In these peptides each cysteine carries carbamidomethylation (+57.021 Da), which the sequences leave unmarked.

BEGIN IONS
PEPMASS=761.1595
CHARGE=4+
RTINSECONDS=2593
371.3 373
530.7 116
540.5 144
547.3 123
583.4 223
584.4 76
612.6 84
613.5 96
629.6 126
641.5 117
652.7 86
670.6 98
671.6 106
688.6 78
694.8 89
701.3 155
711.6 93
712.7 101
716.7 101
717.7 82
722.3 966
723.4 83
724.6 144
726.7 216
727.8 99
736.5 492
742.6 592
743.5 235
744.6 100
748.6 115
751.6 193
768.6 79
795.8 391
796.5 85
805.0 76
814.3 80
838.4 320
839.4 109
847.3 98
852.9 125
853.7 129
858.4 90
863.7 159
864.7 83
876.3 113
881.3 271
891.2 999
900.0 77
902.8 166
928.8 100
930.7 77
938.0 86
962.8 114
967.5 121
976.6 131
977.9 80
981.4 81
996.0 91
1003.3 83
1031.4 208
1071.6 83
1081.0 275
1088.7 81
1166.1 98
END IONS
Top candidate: unidentified
Precursor neutral mass: 3040.609 Da

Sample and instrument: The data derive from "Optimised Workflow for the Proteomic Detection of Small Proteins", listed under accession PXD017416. The material is from Bacillus subtilis subsp. subtilis str. 168. Experimental condition: strain: 168 trp+; material: cells (intracellular proteins); extract: Arg-C digest; method: LTQ Orbitrap Elite, CID. Frag. method: CID. Fragment masses are of low resolution, good to about 0.5 m/z.